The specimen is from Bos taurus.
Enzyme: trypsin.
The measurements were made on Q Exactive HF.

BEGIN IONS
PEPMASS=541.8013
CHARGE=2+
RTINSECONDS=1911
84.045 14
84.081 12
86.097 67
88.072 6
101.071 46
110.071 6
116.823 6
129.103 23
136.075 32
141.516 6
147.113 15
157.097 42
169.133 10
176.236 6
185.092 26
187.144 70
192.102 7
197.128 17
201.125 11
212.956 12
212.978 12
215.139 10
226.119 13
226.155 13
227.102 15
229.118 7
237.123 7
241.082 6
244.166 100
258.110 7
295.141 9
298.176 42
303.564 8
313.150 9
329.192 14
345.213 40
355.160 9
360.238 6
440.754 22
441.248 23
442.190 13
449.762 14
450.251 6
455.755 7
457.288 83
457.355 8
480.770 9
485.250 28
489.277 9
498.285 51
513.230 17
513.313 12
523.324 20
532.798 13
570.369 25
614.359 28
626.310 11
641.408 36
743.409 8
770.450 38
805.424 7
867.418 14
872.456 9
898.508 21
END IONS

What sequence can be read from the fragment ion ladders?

For precursor m/z 541.8013 and charge 2+: neutral mass 1081.588 Da.

y series, C-terminal end first, starting from the mass of water plus a proton (19.018):
y1 147.113: +128.095 = K
y3 360.238: +213.125 = perhaps G + R, or N + V (order unknown)
y4 457.288: +97.050 = P
y5 570.369: +113.081 = L/I
y6 641.408: +71.039 = A
y7 770.450: +129.042 = E
y8 898.508: +128.058 = Q
Delta mass, final y ion to intact peptide (MH+): 184.09 = perhaps P + S (order unknown)

b ladder, starting at 1.007 for a proton, read from the N-terminus:
b2 185.092: +184.085 = perhaps P + S (order unknown)
b3 313.150: +128.058 = Q
b4 442.190: +129.040 = E
b5 513.230: +71.040 = A
b6 626.310: +113.080 = L/I

So far the sequence reads [184.085 Da]QEALP[213.125 Da]K, with masses in place of the unread parts. L stands for leucine or isoleucine, which have the same mass.

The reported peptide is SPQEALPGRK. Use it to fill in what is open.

- SP: calculated 184.085, observed 184.085
- GR: calculated 213.123, observed 213.125
The peptide's calculated mass is 1081.588 Da.

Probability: 99%
Ion assignments: 457.288 y4, 86.097 L/I immonium, 498.285 y9^2, 101.071 Q immonium, 157.097 a2, 770.450 y7, 641.408 y6, 185.092 b2, 570.369 y5, 129.103 y1-H2O, 441.248 y8-NH3^2, 440.754 y8-H2O^2, 898.508 y8, 513.230 b5, 147.113 y1, 449.762 y8^2, 84.045 E-H2O immonium, 226.119 int PQ, 532.798 p-H2O^2, 442.190 b4, 84.081 K-NH3 immonium, 626.310 b6, 355.160 int PQE, 313.150 b3, 489.277 y9-H2O^2, 295.141 b3-H2O, 258.110 int QE, 360.238 y3